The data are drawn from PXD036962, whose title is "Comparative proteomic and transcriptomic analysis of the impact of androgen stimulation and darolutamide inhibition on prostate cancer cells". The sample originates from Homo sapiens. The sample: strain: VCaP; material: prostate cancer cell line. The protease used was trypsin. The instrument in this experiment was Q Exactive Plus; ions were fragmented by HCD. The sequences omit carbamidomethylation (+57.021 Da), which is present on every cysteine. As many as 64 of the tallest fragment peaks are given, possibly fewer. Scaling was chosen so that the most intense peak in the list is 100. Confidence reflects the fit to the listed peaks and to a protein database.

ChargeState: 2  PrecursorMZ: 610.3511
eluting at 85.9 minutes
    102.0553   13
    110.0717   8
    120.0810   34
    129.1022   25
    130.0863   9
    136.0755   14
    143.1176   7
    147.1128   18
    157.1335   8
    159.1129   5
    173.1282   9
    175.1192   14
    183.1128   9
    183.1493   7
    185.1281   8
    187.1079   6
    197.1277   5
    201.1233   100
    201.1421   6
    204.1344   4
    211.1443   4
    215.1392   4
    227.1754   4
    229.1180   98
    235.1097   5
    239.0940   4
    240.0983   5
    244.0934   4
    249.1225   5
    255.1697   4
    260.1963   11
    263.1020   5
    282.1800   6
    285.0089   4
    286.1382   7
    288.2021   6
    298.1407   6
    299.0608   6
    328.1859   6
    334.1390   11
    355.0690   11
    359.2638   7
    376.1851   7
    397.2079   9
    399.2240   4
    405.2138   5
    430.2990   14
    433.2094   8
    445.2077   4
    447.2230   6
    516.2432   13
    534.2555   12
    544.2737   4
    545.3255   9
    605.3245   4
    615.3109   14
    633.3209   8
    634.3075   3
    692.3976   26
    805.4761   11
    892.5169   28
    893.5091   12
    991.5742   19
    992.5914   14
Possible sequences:
1) VEVSIFDAVLK (prob. 0.99)
PTMs: none
Chemical formula: C57H94N12O17
Theoretical neutral mass: 1218.6860 Da
Precursor mass error: +1.4 ppm
Share of listed intensity explained: 65%
Bond coverage: 9 of 10
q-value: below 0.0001
Protein's organism: Homo sapiens
Neutral mass: 1218.688 Da
Residues whose order the peaks leave open: V1-E2
Peaks accounted for: 147.1128 [y1], 260.1963 [y2], 359.2638 [y3], 430.2990 [y4], 545.3255 [y5], 692.3976 [y6], 805.4761 [y7], 892.5169 [y8], 991.5742 [y9], 229.1180 [b2], 328.1859 [b3], 129.1022 [y1-H2O], 130.0863 [y1-NH3], 397.2079 [b4-H2O], 201.1233 [a2], 159.1129 [int. VS-CO], 187.1079 [int. VS], 263.1020 [int. FD], 286.1382 [int. DAV], 334.1390 [int. FDA], 376.1851 [int. IFD], 399.2240 [int. DAVL], 433.2094 [int. FDAV], 447.2230 [int. IFDA], 102.0553 [immonium E], 120.0810 [immonium F]